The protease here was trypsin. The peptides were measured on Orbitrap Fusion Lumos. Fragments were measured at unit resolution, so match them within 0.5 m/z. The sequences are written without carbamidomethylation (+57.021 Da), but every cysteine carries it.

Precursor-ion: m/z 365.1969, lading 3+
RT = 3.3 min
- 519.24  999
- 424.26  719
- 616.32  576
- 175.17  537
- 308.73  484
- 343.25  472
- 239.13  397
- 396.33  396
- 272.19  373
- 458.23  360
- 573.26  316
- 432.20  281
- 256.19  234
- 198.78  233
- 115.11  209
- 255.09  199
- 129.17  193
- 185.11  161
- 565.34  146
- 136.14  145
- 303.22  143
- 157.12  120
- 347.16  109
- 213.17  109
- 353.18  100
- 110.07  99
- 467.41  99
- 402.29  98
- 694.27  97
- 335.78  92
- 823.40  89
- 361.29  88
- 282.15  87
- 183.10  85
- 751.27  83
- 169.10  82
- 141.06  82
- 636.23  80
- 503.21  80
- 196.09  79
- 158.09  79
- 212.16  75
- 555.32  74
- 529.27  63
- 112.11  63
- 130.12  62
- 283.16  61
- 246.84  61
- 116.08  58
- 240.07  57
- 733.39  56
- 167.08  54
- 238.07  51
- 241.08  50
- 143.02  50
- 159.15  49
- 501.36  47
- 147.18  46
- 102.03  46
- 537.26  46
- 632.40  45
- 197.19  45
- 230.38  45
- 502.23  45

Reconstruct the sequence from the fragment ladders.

The neutral mass of the precursor (m/z 365.1969, 3+) is 1092.569 Da.

Stepping through the y ions from the C-terminus, beginning from water plus a proton (19.018):
y1 175.17: +156.15 = R
y2 272.19: +97.02 = P
y3 343.25: +71.06 = A
y4 458.23: +114.98 = D
y5 573.26: +115.03 = D
Subtracting the last y ion from MH+: 520.32 = residues left unassigned

From the N-terminus, the b series, with one proton (1.007) as its origin:
b2 256.19: +255.18 = a gap (could be R + V, in either order)
b3 353.18: +96.99 = P
b4 424.26: +71.08 = A
b6 636.23: +211.97 = a gap (could be D + P, or L/I + V, in either order)
b7 751.27: +115.04 = D
Subtracting water and the last b ion from MH+: 324.30 = residues left unassigned

Between the cleavages of b 424.26 and y 573.26, by the precursor mass: 97.06 = P

These steps get as far as [255.18 Da]PAPDDAPR, leaving the gaps open.

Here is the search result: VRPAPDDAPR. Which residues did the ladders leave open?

VR accounts for the 255.18 gap (calc. 255.170).
Total: 1092.568 Da calculated, 1092.569 Da from the precursor.

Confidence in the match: 99%
Ion assignments: 157.12 -> y1-H2O | 175.17 -> y1 | 238.07 -> b2-H2O | 239.13 -> b2-NH3 | 256.19 -> b2 | 272.19 -> y2 | 335.78 -> y6^2 | 343.25 -> y3 | 353.18 -> b3 | 424.26 -> b4 | 458.23 -> y4 | 573.26 -> y5 | 636.23 -> b6 | 733.39 -> b7-H2O | 751.27 -> b7